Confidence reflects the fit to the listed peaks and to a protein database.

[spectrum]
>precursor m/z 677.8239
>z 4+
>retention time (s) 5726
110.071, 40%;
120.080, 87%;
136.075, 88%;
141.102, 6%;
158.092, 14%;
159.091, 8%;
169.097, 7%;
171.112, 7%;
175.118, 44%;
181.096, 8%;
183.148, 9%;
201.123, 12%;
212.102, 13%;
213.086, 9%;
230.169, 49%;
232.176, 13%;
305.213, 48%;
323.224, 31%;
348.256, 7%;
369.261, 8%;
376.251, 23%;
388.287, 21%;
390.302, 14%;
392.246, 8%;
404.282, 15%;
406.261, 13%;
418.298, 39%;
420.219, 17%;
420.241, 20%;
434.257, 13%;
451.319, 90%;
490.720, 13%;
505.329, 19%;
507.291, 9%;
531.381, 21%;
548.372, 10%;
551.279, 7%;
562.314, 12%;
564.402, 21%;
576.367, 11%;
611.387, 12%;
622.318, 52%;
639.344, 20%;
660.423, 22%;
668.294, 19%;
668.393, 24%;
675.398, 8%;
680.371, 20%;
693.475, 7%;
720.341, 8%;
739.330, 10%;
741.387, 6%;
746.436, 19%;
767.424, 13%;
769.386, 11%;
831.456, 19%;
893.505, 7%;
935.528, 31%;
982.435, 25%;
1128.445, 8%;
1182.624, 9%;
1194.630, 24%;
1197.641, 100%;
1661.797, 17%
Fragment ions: 175.118 is y1, 420.219 is y4, 680.371 is y6, 1661.797 is y14, 376.251 is b1, 507.291 is b2, 622.318 is b3, 769.386 is b4, 158.092 is y1-NH3, 348.256 is a1, 741.387 is a4, 720.341 is int. PARHEE, 110.071 is imm H, 120.080 is imm F, 136.075 is imm Y, 305.213 is tag ion
Ranked matches: {"[TMTpro]-AMDFYDPARHEEFDFISGTR": "90%"}
PTMs: a TMTpro tag on the N-terminus; Theoretical neutral mass: 2707.2661 Da; Precursor error: +0.1 ppm; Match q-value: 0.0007
Likely co-fragmented peptide: [TMTpro]-DAALAFLSSR, charge 2, m/z 677.89; its peaks: 562.314 is b3, 675.398 is b4, 746.436 is b5, 893.505 is b6, 935.528 is y9

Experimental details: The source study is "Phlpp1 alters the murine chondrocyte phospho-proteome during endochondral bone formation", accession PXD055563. Sample origin: Mus musculus. Recorded for this sample: material: chondrocytes; extract: total protein (unenriched); fraction: 11. Digestion protease: trypsin. Run on Orbitrap Fusion Lumos.